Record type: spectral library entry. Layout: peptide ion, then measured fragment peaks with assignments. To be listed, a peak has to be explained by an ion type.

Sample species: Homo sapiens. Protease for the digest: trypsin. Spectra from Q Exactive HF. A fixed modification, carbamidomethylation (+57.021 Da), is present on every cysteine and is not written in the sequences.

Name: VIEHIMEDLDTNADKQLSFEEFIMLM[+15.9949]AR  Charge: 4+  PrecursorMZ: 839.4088
246.156   13.8 [y2]
249.123   8.5 [FE-CO internal]
259.091   9.3 [EE internal]
277.117   21.0 [FE internal]
329.193   8.9 [y3-CH4SO]
393.190   26.3 [y3]
442.276   31.9 [y4-CH4SO]
479.260   10.5 [b4]
506.274   44.0 [y4]
573.318   42.1 [y5-CH4SO]
592.343   21.8 [b5]
637.315   100.0 [y5]
686.398   20.0 [y6-CH4SO]
723.381   12.0 [b6]
733.368   8.4 [y6-NH3]
750.398   46.6 [y6]
833.467   14.6 [y7-CH4SO]
897.469   25.0 [y7]
962.504   12.5 [y8-CH4SO]
967.465   13.0 [b8]
1026.513   14.0 [y8]
1080.531   16.2 [b9]
1195.556   17.5 [b10]
1410.652   9.1 [b12]
1481.686   10.6 [b13]
ID confidence: very strong, 99%